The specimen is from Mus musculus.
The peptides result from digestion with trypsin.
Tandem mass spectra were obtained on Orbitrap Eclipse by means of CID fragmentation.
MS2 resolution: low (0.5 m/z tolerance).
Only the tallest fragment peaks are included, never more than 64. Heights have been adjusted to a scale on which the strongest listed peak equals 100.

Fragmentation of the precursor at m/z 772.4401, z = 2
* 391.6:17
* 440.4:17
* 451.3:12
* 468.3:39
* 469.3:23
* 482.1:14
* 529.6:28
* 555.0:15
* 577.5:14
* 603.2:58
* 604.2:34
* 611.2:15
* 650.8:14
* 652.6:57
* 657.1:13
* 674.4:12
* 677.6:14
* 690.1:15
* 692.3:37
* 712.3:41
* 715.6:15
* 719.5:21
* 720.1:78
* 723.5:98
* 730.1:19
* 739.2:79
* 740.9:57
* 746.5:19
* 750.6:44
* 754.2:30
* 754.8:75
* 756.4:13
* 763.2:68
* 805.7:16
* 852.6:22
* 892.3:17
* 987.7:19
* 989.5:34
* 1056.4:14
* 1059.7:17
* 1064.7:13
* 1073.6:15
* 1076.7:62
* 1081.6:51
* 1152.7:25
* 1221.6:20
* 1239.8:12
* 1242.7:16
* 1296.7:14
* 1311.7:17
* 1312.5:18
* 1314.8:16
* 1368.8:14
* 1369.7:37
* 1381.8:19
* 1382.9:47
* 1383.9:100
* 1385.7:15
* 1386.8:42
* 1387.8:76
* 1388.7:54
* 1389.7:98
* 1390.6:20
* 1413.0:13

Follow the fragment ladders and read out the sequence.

For precursor m/z 772.4401 and charge 2+: neutral mass 1542.866 Da.

y ladder (C-terminus first), start = water + proton (19.018):
y1 451.3: +432.3 = K(+304.21)
y3 652.6: +201.3 = a mass that would fit N + S
y4 739.2: +86.6 = S
y5 852.6: +113.4 = L/I
y6 989.5: +136.9 = H
y7 1076.7: +87.2 = S
Last y ion to MH+: 467.2 = Y with the terminal +304.21

Here is the b series, read from the N-terminus and starting from a proton (1.007):
b1 468.3: +467.3 = Y with the terminal +304.21
b2 555.0: +86.7 = S
b3 692.3: +137.3 = H
b5 892.3: +200.0 = a mass that would fit A + E, or L/I + S, or T + V
The last b ion falls 633.6 short of MH+ minus water, which corresponds to a gap, left open

Putting the steps together: (+304.21)-YSHLS<gap 201.3>K(+304.21). This is not a full sequence. L = Leu or Ile.

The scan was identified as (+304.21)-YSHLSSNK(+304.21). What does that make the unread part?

Gap 201.3 -> SN (201.075)
Calculated mass 1542.865 Da; observed 1542.866 Da.

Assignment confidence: 0.99
Explained peaks:
a1 440.4
y1 451.3
b1 468.3
b2 555.0
y3 652.6
b3-H2O 674.4
b3 692.3
y4 739.2
precursor-H2O++ 763.2
y5 852.6
b5 892.3
y6 989.5
y7 1076.7